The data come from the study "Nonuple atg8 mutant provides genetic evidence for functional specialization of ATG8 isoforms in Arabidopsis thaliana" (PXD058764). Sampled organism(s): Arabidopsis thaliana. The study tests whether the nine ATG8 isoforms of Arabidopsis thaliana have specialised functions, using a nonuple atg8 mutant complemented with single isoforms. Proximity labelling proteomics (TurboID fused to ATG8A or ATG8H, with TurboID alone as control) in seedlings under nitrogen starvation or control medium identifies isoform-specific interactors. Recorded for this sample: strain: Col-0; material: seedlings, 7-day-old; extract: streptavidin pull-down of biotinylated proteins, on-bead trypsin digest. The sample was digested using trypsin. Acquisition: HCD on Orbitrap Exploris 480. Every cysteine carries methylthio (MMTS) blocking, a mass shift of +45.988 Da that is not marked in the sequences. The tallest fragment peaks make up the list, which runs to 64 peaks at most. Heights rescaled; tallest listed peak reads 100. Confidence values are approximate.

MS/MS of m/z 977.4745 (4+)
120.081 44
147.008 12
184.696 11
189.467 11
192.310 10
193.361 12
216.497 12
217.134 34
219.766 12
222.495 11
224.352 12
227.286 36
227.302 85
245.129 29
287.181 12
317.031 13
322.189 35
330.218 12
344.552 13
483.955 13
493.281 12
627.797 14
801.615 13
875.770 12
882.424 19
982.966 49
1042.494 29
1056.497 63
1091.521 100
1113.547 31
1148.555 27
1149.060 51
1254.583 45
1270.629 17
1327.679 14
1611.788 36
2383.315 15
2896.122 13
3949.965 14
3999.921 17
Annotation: 322.19 -> y2 +FR, 1091.52 -> y8, 1254.58 -> y9 +Y, 627.80 -> y9²⁺, 1611.79 -> y12 +PFI, 882.42 -> b16²⁺, 982.97 -> b19²⁺ +SGG, 1056.50 -> b20²⁺ +F, 1148.56 -> b22²⁺ +IA, 217.13 -> internal PF-CO, 245.13 -> internal PF, 120.08 -> imm(F), 1149.06 -> b22²⁺ 13C
Ranked matches:
1. KNEETGWNTPIHVDAASGGFIAPFIYPELEWDFR, weak, 60%
2. something unlisted, weak, 40%